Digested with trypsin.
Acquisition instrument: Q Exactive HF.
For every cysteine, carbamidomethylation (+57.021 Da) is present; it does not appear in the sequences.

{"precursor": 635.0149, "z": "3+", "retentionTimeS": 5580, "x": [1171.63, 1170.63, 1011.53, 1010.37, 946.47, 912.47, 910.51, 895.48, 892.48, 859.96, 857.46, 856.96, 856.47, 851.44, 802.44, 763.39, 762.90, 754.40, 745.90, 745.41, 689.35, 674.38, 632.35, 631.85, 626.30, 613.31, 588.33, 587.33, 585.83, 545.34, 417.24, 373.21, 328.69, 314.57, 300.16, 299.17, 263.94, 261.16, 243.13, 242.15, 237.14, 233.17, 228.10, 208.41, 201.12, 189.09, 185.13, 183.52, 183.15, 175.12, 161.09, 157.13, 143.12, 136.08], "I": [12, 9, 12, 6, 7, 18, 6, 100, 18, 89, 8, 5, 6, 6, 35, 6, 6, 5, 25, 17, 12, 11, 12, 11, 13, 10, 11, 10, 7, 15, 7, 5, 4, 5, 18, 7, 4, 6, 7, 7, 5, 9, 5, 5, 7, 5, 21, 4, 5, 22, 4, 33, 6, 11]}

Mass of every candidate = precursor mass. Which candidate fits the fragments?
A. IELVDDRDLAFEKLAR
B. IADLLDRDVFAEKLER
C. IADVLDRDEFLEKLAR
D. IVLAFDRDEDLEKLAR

Candidate B. Ion matches (b and y): 3 for A, 17 for B, 6 for C and 2 for D.

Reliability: 99%
Marked peaks: 175.12 y1+, 417.24 y3+, 545.34 y4+, 674.38 y5+, 745.41 y6+, 373.21 y6++, 892.48 y7+, 631.85 y10++, 689.35 y11++, 745.90 y12++, 802.44 y13++, 859.96 y14++, 895.48 y15++, 185.13 b2+, 300.16 b3+, 912.47 b8+, 1011.53 b9+, 328.69 y5-H2O++, 851.44 y14-NH3++, 157.13 a2+, 243.13 int(LE), 632.35 y10++ iso1